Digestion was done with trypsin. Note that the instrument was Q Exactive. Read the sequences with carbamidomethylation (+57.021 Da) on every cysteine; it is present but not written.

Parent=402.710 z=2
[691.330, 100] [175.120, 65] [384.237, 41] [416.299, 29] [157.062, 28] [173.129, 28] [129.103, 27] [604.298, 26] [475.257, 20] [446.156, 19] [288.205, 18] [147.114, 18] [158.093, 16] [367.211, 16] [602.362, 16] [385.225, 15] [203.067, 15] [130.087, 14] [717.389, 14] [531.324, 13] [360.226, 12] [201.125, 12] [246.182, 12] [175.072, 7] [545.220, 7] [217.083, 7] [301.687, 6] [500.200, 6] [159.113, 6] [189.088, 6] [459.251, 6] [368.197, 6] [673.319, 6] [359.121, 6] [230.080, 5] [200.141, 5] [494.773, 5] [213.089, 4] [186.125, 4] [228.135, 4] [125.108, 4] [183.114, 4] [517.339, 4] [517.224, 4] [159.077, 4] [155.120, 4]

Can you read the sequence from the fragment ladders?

Precursor neutral mass is 803.405 Da (m/z 402.710, charge state 2+).

Series: y; read from: C-terminus; start: water plus a proton (19.018):
y1 147.114: +128.096 = K
y2 246.182: +99.068 = V
y3 360.226: +114.044 = N
y4 475.257: +115.031 = D
y5 604.298: +129.041 = E
y6 691.330: +87.032 = S
From the end of the y ladder to the whole peptide (MH+): 113.08 = L/I

We match the spectrum to LSEDNVK, calculated mass 803.402 Da. These steps cannot tell L from I.

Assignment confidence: 0.99
Ions assigned: 147.11 -> y1, 246.18 -> y2, 360.23 -> y3, 475.26 -> y4, 604.30 -> y5, 691.33 -> y6, 201.13 -> b2, 129.10 -> y1-H2O, 130.09 -> y1-NH3, 673.32 -> y6-H2O, 183.11 -> b2-H2O, 173.13 -> a2, 359.12 -> EDN internal, 446.16 -> SEDN internal